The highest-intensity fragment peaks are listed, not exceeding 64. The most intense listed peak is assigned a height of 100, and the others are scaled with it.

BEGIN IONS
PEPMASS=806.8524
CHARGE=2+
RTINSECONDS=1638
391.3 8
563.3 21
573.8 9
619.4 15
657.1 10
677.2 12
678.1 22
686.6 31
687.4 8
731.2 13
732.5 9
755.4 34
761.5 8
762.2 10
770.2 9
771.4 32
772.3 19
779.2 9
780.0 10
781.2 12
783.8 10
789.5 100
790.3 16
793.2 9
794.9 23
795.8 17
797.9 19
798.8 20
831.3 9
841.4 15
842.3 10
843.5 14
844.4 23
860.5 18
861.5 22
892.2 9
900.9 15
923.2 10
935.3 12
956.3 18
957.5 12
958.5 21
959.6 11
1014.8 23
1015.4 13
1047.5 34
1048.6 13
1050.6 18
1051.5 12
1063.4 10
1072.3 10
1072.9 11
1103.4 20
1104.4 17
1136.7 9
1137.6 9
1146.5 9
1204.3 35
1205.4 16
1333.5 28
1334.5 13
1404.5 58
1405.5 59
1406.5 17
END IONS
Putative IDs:
1. AHAETFDYDTWEK: secure, 99%
Modifications: none
Calculated monoisotopic mass: 1611.6842 Da
Error: +3.8 ppm
Explained intensity: 35%
Bonds covered: 9 of 12
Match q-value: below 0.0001
Precursor neutral mass: 1611.690 Da
What each peak is:
563.3: y4
678.1: y5
771.4: y12++
797.9: prec-H2O++
841.4: y6
842.3: y6 iso1
935.3: b8
956.3: y7
957.5: y7 iso1
1103.4: y8
1104.4: y8 iso1
1204.3: y9
1205.4: y9 iso1
1333.5: y10
1334.5: y10 iso1
1404.5: y11
1405.5: y11 iso1

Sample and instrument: Sample: Eubacterium limosum. Sample conditions: strain: ATCC 8486; genome: CP019962.1; material: cells; treatment: gamma-butyrobetaine as growth substrate; dose: 50 mM; medium: defined anaerobic low salt medium. Proteins were subjected to digestion with trypsin. The measurements were made on Orbitrap Fusion. Fragments were measured at unit resolution, so match them within 0.5 m/z.